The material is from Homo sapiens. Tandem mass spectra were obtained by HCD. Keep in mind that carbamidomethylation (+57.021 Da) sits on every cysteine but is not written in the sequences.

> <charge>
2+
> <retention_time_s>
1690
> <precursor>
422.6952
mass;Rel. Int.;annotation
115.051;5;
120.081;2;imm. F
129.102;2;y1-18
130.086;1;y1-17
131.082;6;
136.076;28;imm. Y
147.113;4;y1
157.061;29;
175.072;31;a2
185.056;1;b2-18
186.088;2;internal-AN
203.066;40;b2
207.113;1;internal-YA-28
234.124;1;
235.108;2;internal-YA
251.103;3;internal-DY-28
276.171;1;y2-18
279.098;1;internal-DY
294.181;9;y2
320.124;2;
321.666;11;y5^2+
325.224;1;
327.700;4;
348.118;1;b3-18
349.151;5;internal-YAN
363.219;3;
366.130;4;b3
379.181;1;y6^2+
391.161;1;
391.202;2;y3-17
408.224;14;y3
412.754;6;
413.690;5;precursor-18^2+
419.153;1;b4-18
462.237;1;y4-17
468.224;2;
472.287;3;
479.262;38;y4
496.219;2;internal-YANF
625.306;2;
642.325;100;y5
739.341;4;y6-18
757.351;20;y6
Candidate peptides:
1) SDYANFK: 99%
Mods: none; Monoisotopic mass: 843.3763 Da; Precursor error: -0.5 ppm; Intensity explained: 84%; Order not shown by the fragments: none